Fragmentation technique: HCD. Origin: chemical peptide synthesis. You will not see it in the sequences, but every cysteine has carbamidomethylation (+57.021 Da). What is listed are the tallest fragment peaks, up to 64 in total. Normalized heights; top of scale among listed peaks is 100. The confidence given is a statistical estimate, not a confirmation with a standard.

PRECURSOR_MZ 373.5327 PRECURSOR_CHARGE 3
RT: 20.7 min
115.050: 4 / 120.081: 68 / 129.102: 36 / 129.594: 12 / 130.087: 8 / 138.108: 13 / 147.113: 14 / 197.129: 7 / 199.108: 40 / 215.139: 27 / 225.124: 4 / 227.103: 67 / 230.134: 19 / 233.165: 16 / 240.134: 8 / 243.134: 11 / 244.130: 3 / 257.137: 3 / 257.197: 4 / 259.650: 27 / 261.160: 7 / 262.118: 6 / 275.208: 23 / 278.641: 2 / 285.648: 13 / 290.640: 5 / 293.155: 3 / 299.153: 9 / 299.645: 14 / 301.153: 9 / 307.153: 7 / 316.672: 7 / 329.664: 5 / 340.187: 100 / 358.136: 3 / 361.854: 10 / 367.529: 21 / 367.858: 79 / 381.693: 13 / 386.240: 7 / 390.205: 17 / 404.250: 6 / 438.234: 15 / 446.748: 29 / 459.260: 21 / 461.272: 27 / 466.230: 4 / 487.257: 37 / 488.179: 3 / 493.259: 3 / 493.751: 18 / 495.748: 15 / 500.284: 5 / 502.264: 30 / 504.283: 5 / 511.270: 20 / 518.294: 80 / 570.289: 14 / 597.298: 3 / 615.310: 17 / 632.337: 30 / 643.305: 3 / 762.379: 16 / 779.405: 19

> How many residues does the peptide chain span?
The peptide has 10 residues.

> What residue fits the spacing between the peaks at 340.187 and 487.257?
That is a gap of 147.070, so it matches phenylalanine (F) (residue mass 147.068).

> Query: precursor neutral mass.
Evaluating 3 × (m/z − 1.00728) gives 1117.576 Da.

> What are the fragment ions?
y1 at 147.113 | y2 at 275.208 | y2++ at 138.108 | y3 at 404.250 | y4 at 461.272 | y5 at 518.294 | y5++ at 259.650 | y6 at 632.337 | y6++ at 316.672 | y7 at 779.405 | y7++ at 390.205 | y8++ at 446.748 | y9++ at 511.270 | b2 at 227.103 | b3 at 340.187 | b4 at 487.257 | y1-H2O at 129.102 | y1-NH3 at 130.087 | y2-H2O at 257.197 | y2-NH3++ at 129.594 | y3-H2O at 386.240 | y5-H2O at 500.284 | y6-NH3 at 615.310 | y7-NH3 at 762.379 | y7-NH3++ at 381.693 | y8-NH3++ at 438.234 | y9-H2O++ at 502.264 | a2 at 199.108 | a4 at 459.260 | parent-H2O+++ at 367.529 | parent-NH3+++ at 367.858 | int(GG) at 115.050 | int(EL-CO) at 215.139 | int(EL-H2O) at 225.124 | int(LF-CO) at 233.165 | int(EL) at 243.134 | int(LF) at 261.160 | int(FN) at 262.118 | int(NGGE) at 358.136 | imm(F) at 120.081

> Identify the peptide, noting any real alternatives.
PELFNGGEKK, firm